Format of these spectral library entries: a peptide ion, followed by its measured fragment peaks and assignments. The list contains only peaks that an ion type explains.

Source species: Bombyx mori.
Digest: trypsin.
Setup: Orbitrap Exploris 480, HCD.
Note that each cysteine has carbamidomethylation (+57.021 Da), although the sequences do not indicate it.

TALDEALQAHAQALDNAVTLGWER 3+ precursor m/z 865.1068
401.204 22 b4
547.270 64 y4
616.304 39 b12-H2O++
660.349 34 y5
761.397 100 y6
860.467 61 y7
931.500 32 y8
1032.540 24 y19++
1045.547 45 y9
1154.578 38 y21++
1160.570 49 y10
1273.651 34 y11
1344.695 29 y12
1472.751 28 y13
1543.790 42 y14
Confidence in the match: high, 98%

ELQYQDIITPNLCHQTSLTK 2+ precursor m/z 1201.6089
215.139 12 a2
225.124 12 b2-H2O
242.150 10 int(LQ)
243.134 7 b2
244.093 6 int(QD)
248.161 9 y2
292.130 16 int(QY)
353.183 47 b3-H2O
357.177 8 int(QDI)
371.193 41 b3
407.157 22 int(YQD)
420.188 6 int(QYQ)
448.278 6 y4
516.247 13 b4-H2O
520.242 8 int(YQDI)
534.257 12 b4
549.328 7 y5
644.304 5 b5-H2O
662.316 5 b5
677.388 10 y6
750.338 7 int(PNLCHQ)
759.331 15 b6-H2O
777.345 22 b6
814.443 16 y7
873.406 6 b7-NH3
890.428 15 b7
974.474 14 y8
1087.557 9 y9
1192.600 6 p-H2O++
1280.647 7 y11-H2O
1281.639 8 y11-NH3
1298.656 100 y11
1381.699 7 y12-H2O
1399.705 69 y12
1512.788 45 y13
1625.874 15 y14
1740.910 21 y15
1851.936 7 y16-NH3
1868.963 9 y16
2032.017 7 y17
Confidence in the match: high, 99%

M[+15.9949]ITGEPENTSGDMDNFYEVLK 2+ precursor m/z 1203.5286
187.072 4 int(GE)
197.129 12 b2-CH4SO
199.109 8 int(EP-CO)
227.103 19 int(EP)
233.133 100 a2
260.198 23 y2
261.128 79 b2
288.120 23 int(TGE)
293.114 6 int(YE)
298.177 11 b3-CH4SO
341.146 20 int(PEN)
344.165 6 b3-H2O
355.198 6 b4-CH4SO
359.266 14 y3
362.176 41 b3
401.189 11 b4-H2O
419.198 17 b4
442.195 11 int(PENT)
484.241 17 b5-CH4SO
488.310 15 y4
520.244 20 a5
530.230 9 b5-H2O
548.240 36 b5
651.373 17 y5
798.445 10 y6
912.493 22 y7
920.909 7 y16-H2O++
921.408 16 y16-NH3++
929.917 25 y16++
1027.522 12 y8
1158.555 21 y9
1273.582 7 y10
1330.602 24 y11
1417.637 31 y12
1518.682 20 y13
1615.718 6 y14-NH3
1632.730 19 y14
1761.791 6 y15
1840.828 7 y16-H2O
1841.805 17 y16-NH3
1858.841 90 y16
Confidence in the match: high, 99%

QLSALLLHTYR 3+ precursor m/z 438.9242
141.066 11 int(SA-H2O)
157.134 12 int(AL-CO)
159.077 22 int(SA)
175.120 31 y1
185.129 17 int(AL)
199.181 26 int(LL-CO)
214.156 31 a2
224.139 11 b2-H2O
225.122 13 b2-NH3
227.176 14 int(LL)
251.151 11 int(LH)
272.161 40 int(LSA)
279.644 25 y4-H2O++
288.649 61 y4++
312.154 12 b3-NH3
338.185 14 y2
345.190 23 y5++
382.210 25 b4-H2O
385.246 9 int(LSAL)
401.733 29 y6++
432.921 17 p-H2O+++
493.794 8 y8++
495.294 39 b5-H2O
537.311 19 y9++
558.275 11 y4-H2O
576.290 100 y4
608.379 25 b6-H2O
689.375 88 y5
802.460 49 y6
Confidence in the match: high, 99%

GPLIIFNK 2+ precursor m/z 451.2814
120.081 12 immonium F
127.087 89 a2
129.102 31 y1-H2O
130.087 7 y1-NH3
147.113 18 y1
155.082 100 b2
183.149 9 int(PL-CO)
199.181 13 int(LI-CO)
211.145 8 int(PL)
227.176 20 int(LI)
240.171 11 a3
243.145 3 y2-H2O
244.130 10 y2-NH3
250.158 2 b3-H2O
261.157 42 y2
262.120 5 int(FN)
268.166 31 b3
324.229 3 int(PLI)
340.262 6 int(LII)
353.256 9 a4
374.246 3 y6++
375.205 4 int(IFN)
381.251 4 b4
391.197 7 y3-NH3
408.225 40 y3
422.770 4 y7++
521.309 34 y4
634.394 30 y5
730.452 2 y6-NH3
747.479 24 y6
Confidence in the match: high, 99%